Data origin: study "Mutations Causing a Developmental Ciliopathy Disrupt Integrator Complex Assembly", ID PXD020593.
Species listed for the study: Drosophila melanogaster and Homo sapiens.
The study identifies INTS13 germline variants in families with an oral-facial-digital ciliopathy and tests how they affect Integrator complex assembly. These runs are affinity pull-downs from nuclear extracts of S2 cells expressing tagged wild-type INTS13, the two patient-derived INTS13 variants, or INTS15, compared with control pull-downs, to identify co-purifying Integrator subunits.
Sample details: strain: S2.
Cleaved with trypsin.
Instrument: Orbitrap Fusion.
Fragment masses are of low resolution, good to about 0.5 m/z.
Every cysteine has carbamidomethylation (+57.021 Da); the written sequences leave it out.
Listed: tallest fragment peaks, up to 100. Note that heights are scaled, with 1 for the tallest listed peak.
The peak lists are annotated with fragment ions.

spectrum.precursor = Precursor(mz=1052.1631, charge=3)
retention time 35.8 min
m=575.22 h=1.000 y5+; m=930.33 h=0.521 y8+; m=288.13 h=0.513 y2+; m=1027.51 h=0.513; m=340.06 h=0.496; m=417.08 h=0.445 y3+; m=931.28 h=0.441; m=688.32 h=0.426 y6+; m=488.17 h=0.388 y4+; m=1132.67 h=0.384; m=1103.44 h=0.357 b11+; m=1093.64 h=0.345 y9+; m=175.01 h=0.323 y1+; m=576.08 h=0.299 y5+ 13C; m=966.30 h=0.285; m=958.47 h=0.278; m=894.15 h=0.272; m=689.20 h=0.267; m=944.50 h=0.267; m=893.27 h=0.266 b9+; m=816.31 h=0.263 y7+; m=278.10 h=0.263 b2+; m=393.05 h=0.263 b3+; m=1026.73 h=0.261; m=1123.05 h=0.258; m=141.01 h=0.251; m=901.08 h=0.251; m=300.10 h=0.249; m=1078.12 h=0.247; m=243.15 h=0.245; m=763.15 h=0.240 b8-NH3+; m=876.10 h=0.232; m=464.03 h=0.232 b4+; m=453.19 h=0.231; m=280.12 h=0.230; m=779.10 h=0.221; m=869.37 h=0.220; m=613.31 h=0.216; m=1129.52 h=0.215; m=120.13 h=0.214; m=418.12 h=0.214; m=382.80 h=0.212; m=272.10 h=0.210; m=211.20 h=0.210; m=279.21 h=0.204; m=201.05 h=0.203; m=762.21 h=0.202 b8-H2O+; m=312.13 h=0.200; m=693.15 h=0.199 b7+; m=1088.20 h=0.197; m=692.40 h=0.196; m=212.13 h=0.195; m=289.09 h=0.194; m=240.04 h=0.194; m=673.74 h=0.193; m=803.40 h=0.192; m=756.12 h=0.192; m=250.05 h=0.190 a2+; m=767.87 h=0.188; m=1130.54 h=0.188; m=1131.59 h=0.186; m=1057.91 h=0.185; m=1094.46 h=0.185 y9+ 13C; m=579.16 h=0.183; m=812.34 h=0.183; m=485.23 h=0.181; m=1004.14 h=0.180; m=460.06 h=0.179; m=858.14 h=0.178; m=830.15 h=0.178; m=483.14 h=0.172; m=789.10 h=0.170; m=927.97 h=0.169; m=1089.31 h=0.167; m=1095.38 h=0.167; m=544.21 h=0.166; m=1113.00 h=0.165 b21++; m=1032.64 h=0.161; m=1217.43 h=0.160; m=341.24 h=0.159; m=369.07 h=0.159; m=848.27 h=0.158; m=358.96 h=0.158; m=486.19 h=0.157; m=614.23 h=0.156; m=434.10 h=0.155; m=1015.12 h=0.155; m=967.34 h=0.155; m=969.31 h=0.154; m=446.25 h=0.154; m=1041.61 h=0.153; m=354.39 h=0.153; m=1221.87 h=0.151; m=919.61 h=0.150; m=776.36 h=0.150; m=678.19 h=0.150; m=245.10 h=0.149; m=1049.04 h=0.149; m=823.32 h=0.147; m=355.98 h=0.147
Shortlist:
  NYDAGGDSLPLEIGSLSEDQYNQLSAELR: 99%
Monoisotopic mass: 3153.4738 Da
Mass error: -2.0 ppm
Matched intensity: 30%
Protein: LD29573p (Rexo5, Q9VRX7)
Position in protein: 106-134
Precursor neutral mass: 3153.467 Da